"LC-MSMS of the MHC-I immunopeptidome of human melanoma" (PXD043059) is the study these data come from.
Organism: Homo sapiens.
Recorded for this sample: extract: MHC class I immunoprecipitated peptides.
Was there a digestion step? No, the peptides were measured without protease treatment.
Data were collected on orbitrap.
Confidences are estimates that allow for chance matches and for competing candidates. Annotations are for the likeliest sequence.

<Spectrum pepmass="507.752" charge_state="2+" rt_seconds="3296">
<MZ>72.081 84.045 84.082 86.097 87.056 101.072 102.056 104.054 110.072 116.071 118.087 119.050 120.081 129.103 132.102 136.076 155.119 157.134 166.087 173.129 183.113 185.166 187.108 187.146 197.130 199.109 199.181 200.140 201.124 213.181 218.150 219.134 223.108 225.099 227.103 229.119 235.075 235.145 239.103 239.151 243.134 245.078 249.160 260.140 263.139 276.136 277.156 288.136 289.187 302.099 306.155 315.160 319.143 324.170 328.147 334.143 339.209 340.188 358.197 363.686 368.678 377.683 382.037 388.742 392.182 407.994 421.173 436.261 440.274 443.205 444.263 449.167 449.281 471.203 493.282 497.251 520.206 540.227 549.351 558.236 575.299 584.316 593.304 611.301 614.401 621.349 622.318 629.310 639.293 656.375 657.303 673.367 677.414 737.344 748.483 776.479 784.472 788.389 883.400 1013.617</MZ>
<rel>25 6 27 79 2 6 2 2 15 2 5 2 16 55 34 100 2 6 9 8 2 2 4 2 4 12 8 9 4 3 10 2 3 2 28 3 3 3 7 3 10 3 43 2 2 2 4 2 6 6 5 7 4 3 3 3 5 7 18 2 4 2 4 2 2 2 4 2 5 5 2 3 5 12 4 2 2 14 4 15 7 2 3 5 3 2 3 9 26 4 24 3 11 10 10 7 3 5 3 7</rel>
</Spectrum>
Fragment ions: [(132.102, "y1 +L"), (358.197, "y3 +PE"), (235.075, "b2 +SM(+15.99)"), (334.143, "b3 +V"), (471.203, "b4 +H"), (558.236, "b5 +S"), (657.303, "b6 +V"), (377.683, "b7++ +P"), (883.400, "b8 +E"), (243.134, "y2-H2O"), (340.188, "y3-H2O"), (227.103, "b4-H2O++"), (540.227, "b5-H2O"), (593.304, "b6-CH4SO"), (639.293, "b6-H2O"), (368.678, "b7-H2O++"), (443.205, "a4"), (629.310, "a6"), (306.155, "VHS-H2O internal"), (324.170, "VHS internal"), (72.081, "immonium V"), (84.045, "immonium E-H2O"), (86.097, "immonium L/I"), (102.056, "immonium E"), (104.054, "immonium M"), (110.072, "immonium H")]
Assignment: SM(+15.99)VHSVPEL
How sure: 99%
Intensity explained: 40%; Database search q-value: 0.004; Protein: RNA polymerase II subunit A C-terminal domain phosphatase (CTDP1, Q9Y5B0); Residues: 151-159; Species: Homo sapiens